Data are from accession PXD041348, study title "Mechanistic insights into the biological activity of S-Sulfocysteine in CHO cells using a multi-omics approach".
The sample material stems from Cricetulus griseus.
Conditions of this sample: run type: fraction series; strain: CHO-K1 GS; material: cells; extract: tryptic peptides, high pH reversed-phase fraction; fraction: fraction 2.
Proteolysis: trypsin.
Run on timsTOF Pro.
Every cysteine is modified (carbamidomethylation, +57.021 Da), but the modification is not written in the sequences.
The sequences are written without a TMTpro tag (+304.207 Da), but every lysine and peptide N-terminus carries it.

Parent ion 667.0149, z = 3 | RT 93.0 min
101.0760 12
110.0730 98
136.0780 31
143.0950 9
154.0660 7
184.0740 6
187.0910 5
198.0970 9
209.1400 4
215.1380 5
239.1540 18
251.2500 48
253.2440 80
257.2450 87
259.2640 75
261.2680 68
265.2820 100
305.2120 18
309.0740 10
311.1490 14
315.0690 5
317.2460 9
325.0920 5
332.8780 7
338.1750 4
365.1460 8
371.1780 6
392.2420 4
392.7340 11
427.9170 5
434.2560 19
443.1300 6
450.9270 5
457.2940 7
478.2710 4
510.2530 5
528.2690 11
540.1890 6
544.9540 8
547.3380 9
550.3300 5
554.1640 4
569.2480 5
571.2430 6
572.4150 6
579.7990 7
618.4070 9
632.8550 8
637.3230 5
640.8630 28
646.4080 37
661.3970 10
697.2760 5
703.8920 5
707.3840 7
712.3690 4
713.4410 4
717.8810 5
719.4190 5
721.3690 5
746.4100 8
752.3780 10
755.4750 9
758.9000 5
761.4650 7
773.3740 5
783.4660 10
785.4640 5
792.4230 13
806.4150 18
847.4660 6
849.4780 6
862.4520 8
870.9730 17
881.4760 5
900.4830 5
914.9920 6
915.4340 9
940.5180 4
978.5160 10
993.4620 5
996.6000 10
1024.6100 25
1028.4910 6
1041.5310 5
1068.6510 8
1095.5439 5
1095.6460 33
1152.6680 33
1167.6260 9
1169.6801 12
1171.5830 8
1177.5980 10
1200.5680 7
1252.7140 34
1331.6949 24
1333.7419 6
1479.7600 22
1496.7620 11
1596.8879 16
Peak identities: 110.0730 H immonium, 305.2120 intact tag, 434.2560 b1, 547.3380 b2, 618.4070 a3, 640.8630 b9²⁺, 646.4080 b3, 712.3690 b10-NH3²⁺, 755.4750 a4, 783.4660 b4, 806.4150 b12²⁺, 1024.6100 b6, 1095.6460 b7, 1152.6680 b8, 1479.7600 b11-H2O
Peptide call: EIVHIQAGQCGNQIGA
Confidence: uncertain
Alternatives: EIVHLQAGQCGNQIGA (uncertain)
Precursor neutral mass: 1998.023 Da